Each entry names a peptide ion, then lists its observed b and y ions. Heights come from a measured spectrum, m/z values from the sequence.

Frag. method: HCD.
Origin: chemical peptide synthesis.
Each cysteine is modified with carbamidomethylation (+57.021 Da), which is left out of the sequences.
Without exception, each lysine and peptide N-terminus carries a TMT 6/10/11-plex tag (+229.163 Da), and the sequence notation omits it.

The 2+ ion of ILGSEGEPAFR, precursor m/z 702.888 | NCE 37
175.119	480	y1
322.187	50	y2
343.254	659	b1
393.224	20	y3
456.338	220	b2
490.277	999	y4
513.360	130	b3
600.392	130	b4
619.320	20	y5
676.341	290	y6
729.434	190	b5
786.456	240	b6
805.384	40	y7
892.416	60	y8
915.498	579	b7
949.437	320	y9
1012.551	40	b8
1062.521	490	y10
1083.588	110	b9
1230.657	80	b10

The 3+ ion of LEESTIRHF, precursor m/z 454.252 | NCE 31
166.086	390	y1
286.669	30	y4++
303.145	170	y2
337.193	80	y5++
343.254	380	b1
459.246	320	y3
472.297	999	b2
529.806	789	b7++
572.330	629	y4
598.335	350	b8++
601.339	789	b3
673.378	569	y5
688.371	280	b4
760.410	350	y6
789.419	200	b5
889.453	70	y7
902.503	100	b6
1018.495	50	y8
1058.604	30	b7

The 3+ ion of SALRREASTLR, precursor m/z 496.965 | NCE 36
175.119	999	y1
288.203	70	y2
317.202	90	b1
329.216	100	b4++
388.239	120	b2
389.251	50	y3
407.266	250	b5++
416.735	220	y7++
471.788	50	b6++
476.283	160	y4
501.323	230	b3
547.320	270	y5
550.822	60	b8++
601.346	90	b9++
676.362	410	y6
832.464	70	y7

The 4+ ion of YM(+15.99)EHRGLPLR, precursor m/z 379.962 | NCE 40
175.119	999	y1
193.132	210	y3++
283.512	30	y7+++
288.203	519	y2
321.495	60	b5+++
356.235	90	y6++
385.256	589	y3
393.234	669	b1
403.689	20	b4++
424.764	170	y7++
481.739	20	b5++
489.286	30	y8++
498.340	30	y4
510.250	20	b6++
540.269	30	b2
555.361	150	y5
669.312	20	b3

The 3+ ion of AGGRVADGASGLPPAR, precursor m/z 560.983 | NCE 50
172.108	60	y3++
175.119	999	y1
220.634	30	y4++
246.156	50	y2
286.179	260	b4++
301.207	190	b1
335.714	30	b5++
343.209	250	y3
358.229	130	b2
371.232	50	b6++
415.250	210	b3
428.746	440	b7++
440.262	549	y4
457.256	140	b8++
492.775	70	b9++
536.291	170	b10++
553.346	60	y5
555.799	50	y12++
564.802	310	b11++
571.351	30	b4
610.367	120	y6
621.344	20	b12++
670.420	10	b5
697.399	110	y7
741.457	20	b6
768.436	40	y8
825.458	290	y9
856.484	120	b7
913.505	40	b8
940.485	70	y10
984.542	40	b9
1011.522	90	y11
1071.574	20	b10
1110.590	40	y12
1128.596	70	b11

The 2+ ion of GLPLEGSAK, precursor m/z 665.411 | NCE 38
287.192	899	b1
376.276	300	y1
400.276	999	b2
447.313	150	y2
465.777	50	y7++
497.328	60	b3
534.345	90	y3
591.366	360	y4
610.413	100	b4
720.409	180	y5
739.455	130	b5
796.477	40	b6
833.493	70	y6
883.509	40	b7
930.546	460	y7
954.546	30	b8
1043.630	20	y8

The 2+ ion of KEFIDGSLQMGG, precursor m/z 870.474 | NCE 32
133.061	92	y2
264.101	102	y3
392.160	51	y4
574.839	194	b6++
587.428	71	b1
618.355	867	b7++
674.897	551	b8++
716.471	61	b2
738.927	999	b9++
804.447	82	b10++
832.958	51	b11++
863.539	61	b3
976.623	41	b4
1091.650	112	b5
1148.672	31	b6
1235.704	92	b7
1348.788	71	b8
1476.846	20	b9

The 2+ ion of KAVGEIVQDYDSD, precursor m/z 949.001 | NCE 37
134.045	19	y1
221.077	94	y2
336.104	38	y3
528.845	999	b6++
578.379	471	b7++
587.428	264	b1
642.408	207	b8++
658.465	170	b2
699.922	679	b9++
757.534	151	b3
814.555	75	b4
838.967	113	b11++
943.598	566	b5
1056.682	245	b6
1155.750	113	b7
1283.809	19	b8
1398.836	38	b9